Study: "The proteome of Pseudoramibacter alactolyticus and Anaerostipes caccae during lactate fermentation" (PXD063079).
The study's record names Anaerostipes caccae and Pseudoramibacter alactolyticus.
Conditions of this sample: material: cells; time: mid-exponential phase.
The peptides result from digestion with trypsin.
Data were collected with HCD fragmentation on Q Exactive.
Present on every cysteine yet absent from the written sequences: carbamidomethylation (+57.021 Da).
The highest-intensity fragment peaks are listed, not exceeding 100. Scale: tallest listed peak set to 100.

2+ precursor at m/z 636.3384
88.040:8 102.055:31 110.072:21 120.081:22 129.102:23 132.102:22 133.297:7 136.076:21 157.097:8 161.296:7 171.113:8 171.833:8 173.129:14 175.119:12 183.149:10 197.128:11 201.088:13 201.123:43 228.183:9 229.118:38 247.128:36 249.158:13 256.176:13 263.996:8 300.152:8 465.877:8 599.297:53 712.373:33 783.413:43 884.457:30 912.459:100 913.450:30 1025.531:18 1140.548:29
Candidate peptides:
  RVPMDLAELDI	0.99
Modified residues: none
Elemental formula: C55H94N14O18S
Mass error: +2.5 ppm
Share of listed intensity explained: 58%
Cleavages seen: 7 of 10
Source protein: UDP-N-acetylglucosamine 1-carboxyvinyltransferase (murA, E6MIQ0)
Protein positions: 417-427
Protein's organism: Pseudoramibacter alactolyticus
Precursor neutral mass: 1270.662 Da
Annotation:
b8	912.459
b5	599.297
b7	783.413
y2-H2O	229.118
y2	247.128
b6	712.373
imm(E)	102.055
y1	132.102
b9	1025.531
int AE	201.088
b2	256.176
int VP	197.128
a2	228.183
b5 2+	300.152
imm(D)	88.040